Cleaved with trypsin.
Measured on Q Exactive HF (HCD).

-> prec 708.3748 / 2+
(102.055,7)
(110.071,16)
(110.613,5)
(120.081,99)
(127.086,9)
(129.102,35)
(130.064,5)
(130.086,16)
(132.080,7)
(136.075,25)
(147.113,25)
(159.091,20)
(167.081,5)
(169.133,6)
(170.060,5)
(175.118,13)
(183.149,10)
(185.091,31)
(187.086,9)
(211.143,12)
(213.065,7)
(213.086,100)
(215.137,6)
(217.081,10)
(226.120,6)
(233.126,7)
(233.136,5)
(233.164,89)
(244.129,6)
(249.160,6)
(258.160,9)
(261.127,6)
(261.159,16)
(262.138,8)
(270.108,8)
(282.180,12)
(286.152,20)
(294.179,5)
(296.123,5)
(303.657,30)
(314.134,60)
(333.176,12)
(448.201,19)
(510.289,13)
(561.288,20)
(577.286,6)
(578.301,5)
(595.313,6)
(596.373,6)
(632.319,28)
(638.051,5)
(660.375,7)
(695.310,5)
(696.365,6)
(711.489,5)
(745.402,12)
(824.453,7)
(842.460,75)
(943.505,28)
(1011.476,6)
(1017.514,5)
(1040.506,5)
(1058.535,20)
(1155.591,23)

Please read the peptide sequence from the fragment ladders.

Neutral mass 1414.735 Da (precursor m/z 708.3748, 2+).

Reading from the C-terminal end, the y series starts at water plus a proton (19.018):
y1 147.113: +128.095 = K
y2 262.138: +115.025 = perhaps D
y3 333.176: +71.038 = A
y4 448.201: +115.025 = D
y5 561.288: +113.087 = L/I
y6 632.319: +71.031 = A
y7 745.402: +113.083 = L/I
y8 842.460: +97.058 = P
y9 943.505: +101.045 = T
y10 1058.535: +115.030 = D
y11 1155.591: +97.056 = P
The whole peptide (MH+) lies 260.15 above the last y ion, matching maybe F + L/I; order not shown

The steps fix [gap 260.15]PDTPLALDA[gap 115.025]K, where a mass stands for residues that they leave open. L is written for L/I.

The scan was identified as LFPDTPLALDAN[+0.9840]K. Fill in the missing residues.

The gap of 260.15 is LF, calculated 260.152.
The gap of 115.025 is N[+0.9840], calculated 115.027.
The peptide's calculated mass is 1414.734 Da.

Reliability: 0.99
Peak annotations:
120.081  immonium F
129.102  y1-H2O
130.086  y1-NH3
147.113  y1
183.149  int(PL-CO)
185.091  int(PD-CO)
211.143  int(PL)
213.086  int(PD)
217.081  int(DT)
233.164  a2
244.129  y2-H2O
261.159  b2
262.138  y2
282.180  int(PLA)
296.123  int(PDT-H2O)
314.134  int(PDT)
333.176  y3
448.201  y4
510.289  int(PLALD)
561.288  y5
578.301  y11++
632.319  y6
745.402  y7
824.453  y8-H2O
842.460  y8
943.505  y9
1040.506  y10-H2O
1058.535  y10
1155.591  y11